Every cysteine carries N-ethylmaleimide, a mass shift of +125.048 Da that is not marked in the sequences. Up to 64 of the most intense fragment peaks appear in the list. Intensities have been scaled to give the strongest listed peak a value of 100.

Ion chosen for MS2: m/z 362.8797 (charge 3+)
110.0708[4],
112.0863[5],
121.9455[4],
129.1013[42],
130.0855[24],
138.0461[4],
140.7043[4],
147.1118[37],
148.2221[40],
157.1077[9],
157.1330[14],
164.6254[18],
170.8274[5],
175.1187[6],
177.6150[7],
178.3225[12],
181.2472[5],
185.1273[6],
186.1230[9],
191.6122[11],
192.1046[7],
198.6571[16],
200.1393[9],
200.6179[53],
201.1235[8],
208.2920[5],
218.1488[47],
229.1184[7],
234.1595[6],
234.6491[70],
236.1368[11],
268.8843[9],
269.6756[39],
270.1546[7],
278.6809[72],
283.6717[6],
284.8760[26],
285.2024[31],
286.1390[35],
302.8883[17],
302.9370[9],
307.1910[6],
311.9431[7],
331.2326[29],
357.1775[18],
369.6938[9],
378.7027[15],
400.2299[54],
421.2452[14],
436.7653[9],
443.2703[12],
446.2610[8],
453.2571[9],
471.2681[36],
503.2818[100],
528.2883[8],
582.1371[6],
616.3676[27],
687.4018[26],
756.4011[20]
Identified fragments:
- 147.1118: y1
- 218.1488: y2
- 331.2326: y3
- 446.2610: y4
- 503.2818: y5
- 616.3676: y6
- 687.4018: y7
- 285.2024: b2
- 400.2299: b3
- 200.6179: b3²⁺
- 471.2681: b4
- 236.1368: b4²⁺
- 756.4011: b7
- 378.7027: b7²⁺
- 129.1013: y1-H2O
- 130.0855: y1-NH3
- 200.1393: y2-H2O
- 201.1235: y2-NH3
- 191.6122: b3-H2O²⁺
- 192.1046: b3-NH3²⁺
- 453.2571: b4-H2O
- 283.6717: b5-H2O²⁺
- 369.6938: b7-H2O²⁺
- 443.2703: a4
- 157.1330: int. AL-CO
- 185.1273: int. AL
- 229.1184: int. DL
- 286.1390: int. LGD
- 357.1775: int. DALG
- 112.0863: immonium R-NH3
Call: RKDALGDLAK
Est. probability: 99%
Lower-ranked matches: none found
Modified residues: none | Error: -1.9 ppm | Cleavages seen: 8 of 9 | Neutral mass: 1085.617 Da | Residues the ladder does not order: R1-K2

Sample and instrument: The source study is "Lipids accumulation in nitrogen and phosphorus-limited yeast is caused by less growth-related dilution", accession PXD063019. Organisms in this study: Yarrowia lipolytica and Rhodotorula toruloides. Experimental condition: strain: IFO0880; material: cells; method: label-free data-dependent acquisition, Orbitrap Fusion Lumos. Digestion enzyme: trypsin. Precursors were fragmented using HCD.